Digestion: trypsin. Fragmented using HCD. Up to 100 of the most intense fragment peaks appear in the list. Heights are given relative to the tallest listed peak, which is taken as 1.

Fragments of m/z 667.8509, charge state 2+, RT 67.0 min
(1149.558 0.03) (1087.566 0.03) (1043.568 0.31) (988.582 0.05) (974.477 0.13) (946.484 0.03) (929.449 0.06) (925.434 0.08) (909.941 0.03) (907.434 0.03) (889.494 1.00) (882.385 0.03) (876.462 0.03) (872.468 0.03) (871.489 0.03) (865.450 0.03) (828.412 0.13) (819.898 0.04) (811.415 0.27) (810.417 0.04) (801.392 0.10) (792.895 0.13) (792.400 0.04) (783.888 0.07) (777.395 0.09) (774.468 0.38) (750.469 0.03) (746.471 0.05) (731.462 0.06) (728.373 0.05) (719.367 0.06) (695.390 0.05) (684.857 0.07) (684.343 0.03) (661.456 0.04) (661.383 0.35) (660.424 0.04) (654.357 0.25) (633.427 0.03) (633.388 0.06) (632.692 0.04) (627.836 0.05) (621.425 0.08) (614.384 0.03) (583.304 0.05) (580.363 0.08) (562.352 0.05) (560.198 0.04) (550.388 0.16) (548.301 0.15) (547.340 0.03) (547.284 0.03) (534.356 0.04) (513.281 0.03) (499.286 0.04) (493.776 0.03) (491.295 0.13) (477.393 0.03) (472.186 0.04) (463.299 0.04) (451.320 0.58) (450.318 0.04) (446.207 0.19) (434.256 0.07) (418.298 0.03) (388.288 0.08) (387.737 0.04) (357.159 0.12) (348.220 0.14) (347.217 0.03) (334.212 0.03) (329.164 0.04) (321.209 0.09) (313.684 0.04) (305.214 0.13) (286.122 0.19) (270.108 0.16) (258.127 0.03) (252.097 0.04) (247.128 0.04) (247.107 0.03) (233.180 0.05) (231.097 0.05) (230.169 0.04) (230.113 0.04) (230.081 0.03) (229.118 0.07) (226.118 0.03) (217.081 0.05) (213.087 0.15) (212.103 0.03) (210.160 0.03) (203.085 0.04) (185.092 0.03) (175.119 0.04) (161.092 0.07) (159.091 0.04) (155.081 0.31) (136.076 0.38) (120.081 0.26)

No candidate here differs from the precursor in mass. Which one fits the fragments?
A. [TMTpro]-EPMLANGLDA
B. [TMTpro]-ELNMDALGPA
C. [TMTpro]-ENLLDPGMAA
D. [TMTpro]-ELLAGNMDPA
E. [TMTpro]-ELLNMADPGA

C
Matched b and y ions by option: 1 for A, 4 for B, 8 for C, 4 for D and 4 for E.

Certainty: 99%
Fragment ions: {"y2 +AA": 161.092, "y5 +PGM": 446.207, "b1 +[TMTpro]-E": 434.256, "b2 +N": 548.301, "b3 +L": 661.383, "b4 +L": 774.468, "b5 +D": 889.494, "b7 +PG": 1043.568, "b5-H2O": 871.489, "b5-NH3": 872.468, "a3": 633.388, "a4": 746.471, "int(DPG)": 270.108, "int(PGM)": 286.122, "int(PGMA)": 357.159, "cleaved tag": 305.214}